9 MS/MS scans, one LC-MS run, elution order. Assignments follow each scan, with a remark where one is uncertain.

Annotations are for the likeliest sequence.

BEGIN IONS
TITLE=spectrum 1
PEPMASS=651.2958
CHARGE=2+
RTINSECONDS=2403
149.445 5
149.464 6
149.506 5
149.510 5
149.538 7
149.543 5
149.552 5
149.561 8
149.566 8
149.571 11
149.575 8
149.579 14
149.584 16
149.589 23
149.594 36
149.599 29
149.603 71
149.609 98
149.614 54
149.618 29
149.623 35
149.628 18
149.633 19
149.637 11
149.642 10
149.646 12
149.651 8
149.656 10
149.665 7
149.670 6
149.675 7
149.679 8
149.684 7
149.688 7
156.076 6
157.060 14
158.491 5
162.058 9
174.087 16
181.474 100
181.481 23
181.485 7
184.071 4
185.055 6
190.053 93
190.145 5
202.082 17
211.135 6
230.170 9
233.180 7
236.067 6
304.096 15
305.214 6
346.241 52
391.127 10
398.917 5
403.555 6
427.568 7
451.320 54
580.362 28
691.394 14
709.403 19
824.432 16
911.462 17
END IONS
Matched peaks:
451.320  y1
580.362  y2
709.403  y3
824.432  y4
911.462  y5
190.053  b1
304.096  b2
391.127  b3
691.394  y3-18
162.058  a1
305.214  tag ion
Best hit: (ac)-M(ox)NSSDEEK(tmtpro)
Confidence: almost certain, 99%

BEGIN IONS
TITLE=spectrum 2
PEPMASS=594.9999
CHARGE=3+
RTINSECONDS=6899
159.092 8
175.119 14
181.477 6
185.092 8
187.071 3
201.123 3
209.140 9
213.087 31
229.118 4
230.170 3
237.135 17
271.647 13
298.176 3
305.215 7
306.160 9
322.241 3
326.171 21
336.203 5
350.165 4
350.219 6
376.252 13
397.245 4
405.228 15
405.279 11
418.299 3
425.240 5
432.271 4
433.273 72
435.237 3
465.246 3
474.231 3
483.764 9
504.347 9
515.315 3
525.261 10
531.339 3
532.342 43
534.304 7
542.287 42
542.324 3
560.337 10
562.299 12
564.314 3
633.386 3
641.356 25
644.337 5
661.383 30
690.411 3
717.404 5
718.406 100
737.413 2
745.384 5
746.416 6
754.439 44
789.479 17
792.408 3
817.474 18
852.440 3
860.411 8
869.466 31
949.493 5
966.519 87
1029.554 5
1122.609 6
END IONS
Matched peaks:
175.119  y1
306.160  y2
405.228  y3
542.287  y4
271.647  y4^2
641.356  y5
754.439  y6
869.466  y7
435.237  y7^2
966.519  y8
483.764  y8^2
1122.609  y10
433.273  b1
532.342  b2
661.383  b3
718.406  b4
817.474  b5
1029.554  b7
525.261  y4-17
737.413  y6-17
852.440  y7-17
949.493  y8-17
515.315  b2-17
405.279  a1
504.347  a2
633.386  a3
690.411  a4
789.479  a5
185.092  int. PD-28
187.071  int. EG
201.123  int. VE-28
209.140  int. VH-28
213.087  int. PD
229.118  int. VE
237.135  int. VH
326.171  int. PDL
336.203  int. VHV
350.219  int. LVH
425.240  int. VPDL
465.246  int. DLVH
562.299  int. PDLVH
305.215  tag ion
Best hit: (tmtpro)-QVEGVPDLVHVMR
Confidence: almost certain, 99%

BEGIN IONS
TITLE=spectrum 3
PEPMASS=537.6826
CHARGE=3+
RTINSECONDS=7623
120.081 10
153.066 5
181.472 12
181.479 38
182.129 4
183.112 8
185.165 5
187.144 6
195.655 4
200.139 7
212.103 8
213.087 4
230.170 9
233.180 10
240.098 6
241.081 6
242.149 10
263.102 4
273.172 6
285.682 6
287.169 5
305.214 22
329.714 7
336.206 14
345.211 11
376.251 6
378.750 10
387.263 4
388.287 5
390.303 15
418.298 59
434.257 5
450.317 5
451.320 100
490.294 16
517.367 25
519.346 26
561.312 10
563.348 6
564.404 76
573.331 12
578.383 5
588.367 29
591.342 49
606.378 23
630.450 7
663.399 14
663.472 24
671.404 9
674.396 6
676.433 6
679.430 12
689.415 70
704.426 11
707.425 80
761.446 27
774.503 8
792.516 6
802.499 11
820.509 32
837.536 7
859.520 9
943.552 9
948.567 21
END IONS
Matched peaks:
451.320  y1
564.404  y2
663.472  y3
418.298  b1
519.346  b2
606.378  b3
707.425  b4
820.509  b5
948.567  b6
774.503  y4-17
588.367  b3-18
689.415  b4-18
802.499  b5-18
390.303  a1
578.383  a3
679.430  a4
792.516  a5
242.149  int. LQ
305.214  tag ion
Best hit: (tmtpro)-ITSTLQVLK(tmtpro)
Confidence: almost certain, 99%

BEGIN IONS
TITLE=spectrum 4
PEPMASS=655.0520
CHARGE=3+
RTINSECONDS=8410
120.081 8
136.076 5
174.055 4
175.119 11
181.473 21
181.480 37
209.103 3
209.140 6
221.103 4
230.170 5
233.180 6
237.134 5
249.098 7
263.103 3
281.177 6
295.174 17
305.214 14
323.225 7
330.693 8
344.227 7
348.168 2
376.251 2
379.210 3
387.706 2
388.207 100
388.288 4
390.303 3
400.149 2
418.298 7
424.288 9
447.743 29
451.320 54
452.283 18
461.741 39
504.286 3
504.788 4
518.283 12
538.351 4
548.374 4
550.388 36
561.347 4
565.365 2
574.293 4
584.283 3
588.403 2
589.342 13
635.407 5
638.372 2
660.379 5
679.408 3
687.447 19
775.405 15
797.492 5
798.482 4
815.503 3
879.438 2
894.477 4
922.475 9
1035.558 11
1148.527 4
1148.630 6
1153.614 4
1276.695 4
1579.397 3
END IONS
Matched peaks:
451.320  y1
550.388  y2
687.447  y3
344.227  y3^2
815.503  y4
452.283  b1
589.342  b2
295.174  b2^2
660.379  b3
330.693  b3^2
775.405  b4
388.207  b4^2
922.475  b5
461.741  b5^2
1035.558  b6
518.283  b6^2
1276.695  b8
797.492  y4-18
798.482  y4-17
424.288  a1
561.347  a2
894.477  a5
209.103  int. HA
209.140  int. HV-28
237.134  int. HV
263.103  int. DF
379.210  int. LQH
120.081  immonium F
305.214  tag ion
Best hit: (tmtpro)-FHADFLLQHVK(tmtpro)
Confidence: almost certain, 99%

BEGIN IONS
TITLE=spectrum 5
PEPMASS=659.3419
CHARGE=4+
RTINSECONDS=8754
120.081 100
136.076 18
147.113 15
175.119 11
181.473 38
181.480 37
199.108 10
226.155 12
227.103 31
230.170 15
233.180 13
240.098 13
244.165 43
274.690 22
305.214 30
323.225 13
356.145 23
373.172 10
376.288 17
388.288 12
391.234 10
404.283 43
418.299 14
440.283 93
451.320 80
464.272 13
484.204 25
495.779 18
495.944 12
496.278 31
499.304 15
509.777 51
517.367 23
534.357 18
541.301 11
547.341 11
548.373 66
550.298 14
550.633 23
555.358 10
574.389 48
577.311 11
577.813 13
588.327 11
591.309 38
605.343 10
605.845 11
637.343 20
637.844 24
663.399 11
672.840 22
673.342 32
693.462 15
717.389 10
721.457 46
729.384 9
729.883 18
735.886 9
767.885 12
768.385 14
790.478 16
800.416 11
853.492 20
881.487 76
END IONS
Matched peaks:
451.320  y1
499.304  b3^2
637.343  b5^2
534.357  y2-64
663.399  y3-64
672.840  y8-17^2
120.081  immonium F
305.214  tag ion
637.844  b5^2 iso1
673.342  y8-17^2 iso1
Best hit: (tmtpro)-K(tmtpro)MEM(ox)EMEQVFEM(ox)K(tmtpro)
Confidence: about even, 50%
Other candidates: (tmtpro)-K(tmtpro)MEM(ox)EM(ox)EQVFEMK(tmtpro), less likely, 30%

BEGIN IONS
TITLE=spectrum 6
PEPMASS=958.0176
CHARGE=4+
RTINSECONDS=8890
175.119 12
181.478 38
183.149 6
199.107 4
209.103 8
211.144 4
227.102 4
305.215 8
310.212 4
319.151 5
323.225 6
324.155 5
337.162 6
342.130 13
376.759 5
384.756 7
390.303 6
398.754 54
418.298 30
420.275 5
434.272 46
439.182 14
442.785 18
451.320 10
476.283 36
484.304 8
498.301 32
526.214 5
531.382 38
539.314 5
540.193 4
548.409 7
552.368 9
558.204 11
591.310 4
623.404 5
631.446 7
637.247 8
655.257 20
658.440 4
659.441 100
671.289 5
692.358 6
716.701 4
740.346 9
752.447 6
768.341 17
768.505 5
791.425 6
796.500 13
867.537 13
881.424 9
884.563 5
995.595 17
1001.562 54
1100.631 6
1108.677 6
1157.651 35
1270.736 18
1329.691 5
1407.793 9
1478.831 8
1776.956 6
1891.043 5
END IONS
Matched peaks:
175.119  y1
476.283  y4
591.310  y5
692.358  y6
791.425  y7
1001.562  y9
1100.631  y10
1157.651  y11
1270.736  y12
1407.793  y13
1478.831  y14
418.298  b1
531.382  b2
659.441  b3
796.500  b4
398.754  b4^2
867.537  b5
434.272  b5^2
995.595  b6
498.301  b6^2
1108.677  b7
1776.956  y17-64
390.303  a1
631.446  a3
768.505  a4
183.149  int. IP-28
199.107  int. PE-28
209.103  int. HA
211.144  int. IP
227.102  int. PE
310.212  int. VPI
324.155  int. PPE
337.162  int. QHA
342.130  int. PED
439.182  int. PPED
526.214  int. PPEDS
558.204  int. PEDSE
655.257  int. PPEDSE
671.289  int. PEDSEI
305.215  tag ion
Best hit: (tmtpro)-LIQHAQIPPEDSEIITNM(ox)AHLGVPIVTDSTLR
Confidence: almost certain, 99%

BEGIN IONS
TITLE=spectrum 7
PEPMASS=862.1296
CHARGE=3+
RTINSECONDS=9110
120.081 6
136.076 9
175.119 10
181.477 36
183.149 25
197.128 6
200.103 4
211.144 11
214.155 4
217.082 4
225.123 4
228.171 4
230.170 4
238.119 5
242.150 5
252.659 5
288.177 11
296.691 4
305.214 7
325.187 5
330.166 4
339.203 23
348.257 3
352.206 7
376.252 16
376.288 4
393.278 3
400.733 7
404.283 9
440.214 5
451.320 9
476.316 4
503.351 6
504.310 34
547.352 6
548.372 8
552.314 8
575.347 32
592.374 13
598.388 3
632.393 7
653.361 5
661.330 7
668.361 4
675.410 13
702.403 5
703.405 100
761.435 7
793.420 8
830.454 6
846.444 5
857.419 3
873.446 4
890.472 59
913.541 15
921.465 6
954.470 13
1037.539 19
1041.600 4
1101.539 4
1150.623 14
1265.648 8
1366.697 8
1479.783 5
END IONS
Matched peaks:
175.119  y1
552.314  y4
653.361  y5
857.419  y7
954.470  y8
1101.539  y9
376.252  b1
504.310  b2
575.347  b3
703.405  b4
913.541  b6
1041.600  b7
793.420  y7-64
890.472  y8-64
1037.539  y9-64
1150.623  y10-64
1265.648  y11-64
1366.697  y12-64
1479.783  y13-64
348.257  a1
476.316  a2
547.352  a3
675.410  a4
330.166  int. LTD
339.203  int. QPI
668.361  int. PIQLTD
120.081  immonium F
136.076  immonium Y
305.214  tag ion
Best hit: (tmtpro)-AQAQPIQLTDLFPGM(ox)TYTLR
Confidence: almost certain, 98%

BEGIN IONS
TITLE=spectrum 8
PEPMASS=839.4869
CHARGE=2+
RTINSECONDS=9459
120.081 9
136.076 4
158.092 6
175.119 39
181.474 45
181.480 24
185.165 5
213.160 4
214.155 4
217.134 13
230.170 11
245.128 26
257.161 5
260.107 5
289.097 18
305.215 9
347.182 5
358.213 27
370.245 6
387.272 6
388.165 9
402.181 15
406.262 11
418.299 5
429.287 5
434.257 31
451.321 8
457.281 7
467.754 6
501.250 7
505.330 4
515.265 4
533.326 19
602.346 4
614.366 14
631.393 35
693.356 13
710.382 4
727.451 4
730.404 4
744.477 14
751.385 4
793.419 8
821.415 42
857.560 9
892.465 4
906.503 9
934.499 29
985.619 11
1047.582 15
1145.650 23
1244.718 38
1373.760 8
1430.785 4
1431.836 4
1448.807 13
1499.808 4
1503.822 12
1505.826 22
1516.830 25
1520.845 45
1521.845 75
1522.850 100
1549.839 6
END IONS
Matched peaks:
175.119  y1
387.272  y3
631.393  y5
744.477  y6
857.560  y7
429.287  y7^2
985.619  y8
1145.650  y9
1244.718  y10
434.257  b1
533.326  b2
693.356  b3
821.415  b4
934.499  b5
1047.582  b6
158.092  y1-17
257.161  y2-17
370.245  y3-17
614.366  y5-17
727.451  y6-17
406.262  a1
505.330  a2
793.419  a4
906.503  a5
358.213  int. LPF
388.165  int. VC(cam)Q
402.181  int. C(cam)QL
457.281  int. PFLV
501.250  int. VC(cam)QL
515.265  int. C(cam)QLL
120.081  immonium F
305.215  tag ion
Best hit: (tmtpro)-EVC(cam)QLLPFLVR
Confidence: almost certain, 99%

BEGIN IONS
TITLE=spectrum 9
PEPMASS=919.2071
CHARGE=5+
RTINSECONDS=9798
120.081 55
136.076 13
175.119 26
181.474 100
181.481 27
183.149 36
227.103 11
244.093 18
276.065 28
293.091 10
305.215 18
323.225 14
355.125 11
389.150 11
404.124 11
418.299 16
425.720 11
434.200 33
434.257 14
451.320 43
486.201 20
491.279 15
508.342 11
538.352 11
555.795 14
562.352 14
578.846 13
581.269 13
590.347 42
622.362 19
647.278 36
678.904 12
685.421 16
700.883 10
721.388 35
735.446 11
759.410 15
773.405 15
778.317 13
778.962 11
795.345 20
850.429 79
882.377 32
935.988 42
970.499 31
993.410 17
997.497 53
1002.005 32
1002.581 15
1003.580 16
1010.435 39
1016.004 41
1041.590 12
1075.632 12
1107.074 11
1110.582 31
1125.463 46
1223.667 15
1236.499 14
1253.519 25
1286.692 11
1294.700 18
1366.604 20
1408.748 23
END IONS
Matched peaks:
175.119  y1
434.200  y4
581.269  y5
434.257  b1
491.279  b2
590.347  b3
721.388  b4
850.429  b5
997.497  b6
1110.582  b7
1223.667  b8
1294.700  b9
1408.748  b10
773.405  b11^2
935.988  b14^2
1016.004  b15^2
795.345  y7-64
882.377  y8-64
1010.435  y9-64
1125.463  y10-64
1253.519  y11-64
1366.604  y12-64
562.352  a3
244.093  int. GGE
389.150  int. LDC(cam)
404.124  int. C(cam)DQ
486.201  int. PLDC(cam)
120.081  immonium F
305.215  tag ion
Best hit: (tmtpro)-EGVMEFLLANHPLDC(cam)PIC(cam)DQGGEC(cam)DLQDQSM(ox)MFGSDR
Confidence: about even, 45%
Other candidates: (tmtpro)-EGVMEFLLANHPLDC(cam)PIC(cam)DQGGEC(cam)DLQDQSMM(ox)FGSDR, about even, 40%

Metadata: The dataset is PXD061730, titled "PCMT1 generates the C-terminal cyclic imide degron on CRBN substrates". Organisms in this study: Homo sapiens and Mus musculus. Sample details: run type: fraction series; material: hippocampus; tmt channels: wild type and Crbn knockout mice (4 each); fraction: 10. Peptides were generated by digestion with trypsin. Mass spectrometer: Orbitrap Eclipse. Fragmentation method: HCD.